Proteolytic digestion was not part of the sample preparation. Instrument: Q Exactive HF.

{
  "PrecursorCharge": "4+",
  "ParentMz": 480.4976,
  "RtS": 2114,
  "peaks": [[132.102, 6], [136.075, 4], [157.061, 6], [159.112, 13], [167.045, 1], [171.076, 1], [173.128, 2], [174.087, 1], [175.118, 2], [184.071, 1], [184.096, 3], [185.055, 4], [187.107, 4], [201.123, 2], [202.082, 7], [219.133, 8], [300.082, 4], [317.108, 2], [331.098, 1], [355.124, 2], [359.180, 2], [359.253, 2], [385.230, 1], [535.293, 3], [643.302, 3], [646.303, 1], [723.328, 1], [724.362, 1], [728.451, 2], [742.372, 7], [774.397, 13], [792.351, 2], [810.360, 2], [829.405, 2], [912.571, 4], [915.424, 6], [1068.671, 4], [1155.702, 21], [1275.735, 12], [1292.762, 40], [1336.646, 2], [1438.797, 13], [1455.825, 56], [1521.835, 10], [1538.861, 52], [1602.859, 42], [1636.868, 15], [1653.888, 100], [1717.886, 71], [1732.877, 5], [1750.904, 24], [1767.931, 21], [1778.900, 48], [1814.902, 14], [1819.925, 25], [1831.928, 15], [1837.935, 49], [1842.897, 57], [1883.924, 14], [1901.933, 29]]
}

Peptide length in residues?
16 amino acid residues.

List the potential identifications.
  SNDM[Oxidation]YHSRALQVVRAR (99%)

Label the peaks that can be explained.
1653.888	y14-CH4SO
1717.886	y14
1455.825	y12
1538.861	y13-CH4SO
1602.859	y13
1292.762	y11
1155.702	y10
1767.931	y15-CH4SO
1831.928	y15
1814.902	y15-NH3
1438.797	y12-NH3
1275.735	y11-NH3
202.082	b2
136.075	immonium Y
300.082	b3-NH3
912.571	y8
185.055	b2-NH3
1068.671	y9
317.108	b3
728.451	y6
175.118	y1
184.071	b2-H2O
174.087	a2
385.230	y3-NH3